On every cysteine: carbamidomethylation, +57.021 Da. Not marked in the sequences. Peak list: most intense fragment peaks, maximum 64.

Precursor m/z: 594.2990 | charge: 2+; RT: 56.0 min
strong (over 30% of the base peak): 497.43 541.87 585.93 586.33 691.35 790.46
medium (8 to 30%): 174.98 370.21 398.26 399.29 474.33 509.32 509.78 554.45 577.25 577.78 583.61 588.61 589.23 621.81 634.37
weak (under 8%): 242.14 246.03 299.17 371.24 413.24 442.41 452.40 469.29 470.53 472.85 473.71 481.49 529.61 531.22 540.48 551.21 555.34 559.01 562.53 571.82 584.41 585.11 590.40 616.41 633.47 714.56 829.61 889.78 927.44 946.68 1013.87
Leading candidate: GIAGVVGCNNAR
Assignment confidence: 0.99
Molecular formula: C47H82N18O16S
Monoisotopic mass: 1186.5877 Da
Cleavages seen: 7 of 11
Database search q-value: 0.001
Observed mass: 1186.583 Da
Identified fragments:
474.33 y4
634.37 y5
691.35 y6
790.46 y7
946.68 y9
509.32 y10++
242.14 b3
299.17 b4
398.26 b5
497.43 b6
554.45 b7
714.56 b8
616.41 y5-H2O
370.21 a5
555.34 b7 isotope

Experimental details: Organism: Desulfosarcina variabilis str. Montpellier. Experimental condition: strain: 3be13; material: cell pellet. Digestion of the proteins employed trypsin. Measurements were performed with Bruker Daltonics amaZon series as the instrument. Fragment tolerance: 0.5 m/z.